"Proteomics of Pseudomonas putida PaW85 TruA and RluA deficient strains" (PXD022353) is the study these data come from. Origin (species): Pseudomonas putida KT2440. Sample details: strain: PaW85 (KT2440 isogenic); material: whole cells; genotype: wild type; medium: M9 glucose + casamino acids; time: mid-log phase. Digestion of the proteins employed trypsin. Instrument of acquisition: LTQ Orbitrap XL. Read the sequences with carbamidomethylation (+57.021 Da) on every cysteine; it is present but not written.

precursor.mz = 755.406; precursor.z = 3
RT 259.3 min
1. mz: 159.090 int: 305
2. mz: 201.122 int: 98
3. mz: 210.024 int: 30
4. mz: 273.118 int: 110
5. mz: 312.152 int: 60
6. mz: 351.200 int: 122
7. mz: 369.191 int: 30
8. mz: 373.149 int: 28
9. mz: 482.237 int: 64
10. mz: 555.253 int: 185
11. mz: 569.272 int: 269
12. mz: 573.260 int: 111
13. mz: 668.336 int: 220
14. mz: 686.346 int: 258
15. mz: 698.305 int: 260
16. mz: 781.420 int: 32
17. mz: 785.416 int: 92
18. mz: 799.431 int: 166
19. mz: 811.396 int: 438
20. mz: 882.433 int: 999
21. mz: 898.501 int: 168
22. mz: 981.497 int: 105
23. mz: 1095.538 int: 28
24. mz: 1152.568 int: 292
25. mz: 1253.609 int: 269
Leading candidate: ISWADLIVLTGNVALESMGFK [0.99]
Mods: none | Formula: C104H166N24O30S | Theoretical neutral mass: 2263.1922 Da | Matched intensity: 96% | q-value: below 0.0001 | Source protein: Catalase-peroxidase (katG, Q88GQ0) | Taxon: Pseudomonas putida
Assigned peaks:
| m/z | ion |
|---|---|
| 159.090 | imm(W) |
| 201.122 | b2 |
| 273.118 | internal-TGN |
| 351.200 | y3 |
| 369.191 | b3-H2O |
| 373.149 | internal-WAD |
| 482.237 | y4 |
| 555.253 | b5-H2O |
| 569.272 | y5 |
| 573.260 | b5 |
| 668.336 | b6-H2O |
| 686.346 | b6 |
| 698.305 | y6 |
| 781.420 | b7-H2O |
| 799.431 | b7 |
| 811.396 | y7 |
| 882.433 | y8 |
| 898.501 | b8 |
| 981.497 | y9 |
| 1095.538 | y10 |
| 1152.568 | y11 |
| 1253.609 | y12 |